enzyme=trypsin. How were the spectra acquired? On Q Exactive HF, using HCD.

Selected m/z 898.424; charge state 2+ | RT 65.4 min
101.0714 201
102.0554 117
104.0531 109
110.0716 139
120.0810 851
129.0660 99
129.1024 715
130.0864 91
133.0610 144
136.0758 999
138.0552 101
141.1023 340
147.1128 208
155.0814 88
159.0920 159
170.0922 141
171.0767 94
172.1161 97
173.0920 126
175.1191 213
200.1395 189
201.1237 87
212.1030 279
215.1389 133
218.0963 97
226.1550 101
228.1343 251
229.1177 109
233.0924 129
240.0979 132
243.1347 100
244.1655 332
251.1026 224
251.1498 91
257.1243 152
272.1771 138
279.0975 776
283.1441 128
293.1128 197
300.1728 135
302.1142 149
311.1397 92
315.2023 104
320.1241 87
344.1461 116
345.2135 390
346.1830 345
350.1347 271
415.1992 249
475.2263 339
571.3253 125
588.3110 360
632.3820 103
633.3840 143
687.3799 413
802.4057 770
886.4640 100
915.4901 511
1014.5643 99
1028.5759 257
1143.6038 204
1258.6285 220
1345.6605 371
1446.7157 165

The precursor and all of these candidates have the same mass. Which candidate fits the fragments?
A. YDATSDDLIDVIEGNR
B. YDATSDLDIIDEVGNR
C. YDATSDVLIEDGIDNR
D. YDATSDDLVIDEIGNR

A, which is YDATSDDLIDVIEGNR. Matching b and y ions: 14 for A, 10 for B, 7 for C and 11 for D.

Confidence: confident
Labelled peaks:
  136.08 immonium Y
  279.10 b2
  802.41 y7
  915.49 y8
  687.38 y6
  1345.66 y12
  588.31 y5
  346.18 y3
  475.23 y4
  350.13 b3
  1028.58 y9
  251.10 a2
  1258.63 y11
  175.12 y1
  1143.60 y10
  1446.72 y13
  215.14 int. IE-CO
  173.09 int. AT
  102.06 immonium E
  344.15 int. DDL
  229.12 int. DL
  243.13 int. IE
  155.08 int. AT-H2O
  201.12 int. DL-CO